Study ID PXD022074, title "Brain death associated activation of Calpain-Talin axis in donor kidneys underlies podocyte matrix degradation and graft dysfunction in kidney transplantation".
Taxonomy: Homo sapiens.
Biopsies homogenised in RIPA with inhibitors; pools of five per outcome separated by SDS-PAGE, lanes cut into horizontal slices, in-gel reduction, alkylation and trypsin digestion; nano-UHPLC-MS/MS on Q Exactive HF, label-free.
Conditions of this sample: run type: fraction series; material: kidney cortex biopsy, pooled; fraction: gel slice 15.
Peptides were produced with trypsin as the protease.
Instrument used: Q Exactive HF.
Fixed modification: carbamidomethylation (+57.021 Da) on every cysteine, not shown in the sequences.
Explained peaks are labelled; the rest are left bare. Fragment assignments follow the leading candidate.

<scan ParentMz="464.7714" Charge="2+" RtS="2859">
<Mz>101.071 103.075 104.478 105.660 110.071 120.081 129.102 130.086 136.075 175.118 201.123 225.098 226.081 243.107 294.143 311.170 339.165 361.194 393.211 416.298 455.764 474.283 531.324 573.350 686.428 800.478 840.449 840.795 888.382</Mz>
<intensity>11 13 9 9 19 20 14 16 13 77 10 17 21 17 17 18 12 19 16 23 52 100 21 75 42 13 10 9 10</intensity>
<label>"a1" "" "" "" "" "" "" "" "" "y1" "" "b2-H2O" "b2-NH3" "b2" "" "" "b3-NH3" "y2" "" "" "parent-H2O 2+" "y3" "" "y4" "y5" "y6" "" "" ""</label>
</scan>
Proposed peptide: QNIVLWR
Match confidence: high
Mods: none | Monoisotopic mass: 927.5290 Da | Explained intensity: 65% | Bond coverage: 6 of 6 | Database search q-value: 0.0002 | Observed mass: 927.528 Da | Order not shown by the fragments: none